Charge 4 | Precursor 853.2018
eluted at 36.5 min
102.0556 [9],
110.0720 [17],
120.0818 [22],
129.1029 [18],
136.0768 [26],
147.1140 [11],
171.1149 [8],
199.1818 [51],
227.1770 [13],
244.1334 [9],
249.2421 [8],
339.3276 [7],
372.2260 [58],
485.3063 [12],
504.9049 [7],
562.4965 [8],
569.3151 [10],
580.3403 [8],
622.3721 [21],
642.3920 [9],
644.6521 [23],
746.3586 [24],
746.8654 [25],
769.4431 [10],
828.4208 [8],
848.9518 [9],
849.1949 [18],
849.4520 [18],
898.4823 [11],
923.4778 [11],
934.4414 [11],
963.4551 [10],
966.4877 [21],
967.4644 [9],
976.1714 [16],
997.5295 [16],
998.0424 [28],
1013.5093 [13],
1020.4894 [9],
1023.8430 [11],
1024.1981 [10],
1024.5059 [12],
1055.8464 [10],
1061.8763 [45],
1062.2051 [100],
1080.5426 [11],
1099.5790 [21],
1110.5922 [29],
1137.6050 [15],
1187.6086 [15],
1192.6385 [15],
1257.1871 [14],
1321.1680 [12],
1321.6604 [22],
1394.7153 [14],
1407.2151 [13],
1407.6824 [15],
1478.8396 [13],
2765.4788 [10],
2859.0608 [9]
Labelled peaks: 147.1140 -> y(1)+, 372.2260 -> y(4)+, 485.3063 -> y(5)+, 622.3721 -> y(6)+, 769.4431 -> y(7)+, 898.4823 -> y(8)+, 966.4877 -> y(16)++, 644.6521 -> y(16)+++, 1080.5426 -> y(18)++, 1187.6086 -> y(20)++, 976.1714 -> y(25)+++, 1061.8763 -> y(28)+++, 1099.5790 -> y(29)+++, 227.1770 -> b(2)+, 923.4778 -> b(9)+, 1137.6050 -> b(11)+, 569.3151 -> b(11)++, 1478.8396 -> b(14)+, 997.5295 -> b(18)++, 1110.5922 -> b(20)++, 1321.1680 -> b(23)++, 1394.7153 -> b(24)++, 1013.5093 -> b(26)+++, 129.1029 -> y(1)-H2O+, 199.1818 -> a(2)+, 848.9518 -> parent-NH3++++, 102.0556 -> imm(E), 110.0720 -> imm(H), 120.0818 -> imm(F), 136.0768 -> imm(Y), 849.1949 -> parent-NH3++++ iso1, 849.4520 -> parent-NH3++++ iso2, 1062.2051 -> y(28)+++ iso1, 1321.6604 -> b(23)++ iso1
Proposed peptide: LLDAARPGEITLLDVRMEPEYEEFHLPGAK
Assignment confidence: secure
PTMs: none
Elemental formula: C153H241N39O47S
Calculated monoisotopic mass: 3408.7388 Da
Error: +11.5 ppm
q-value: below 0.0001
Source protein: Sulfurtransferase (C3Y92_12190, A0A4P6HRK8)
Observed mass: 3408.778 Da

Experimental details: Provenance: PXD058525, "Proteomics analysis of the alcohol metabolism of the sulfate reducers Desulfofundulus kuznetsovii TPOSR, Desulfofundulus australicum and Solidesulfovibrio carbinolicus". Conditions of this sample: material: cells; genotype: wild type; treatment: electron donor: ethanol; dose: 20 mM; medium: sulfate basal medium with cobalt and vitamin B12; time: mid-exponential phase. The protease here was trypsin. MS/MS on Orbitrap Exploris 480, fragmentation by HCD.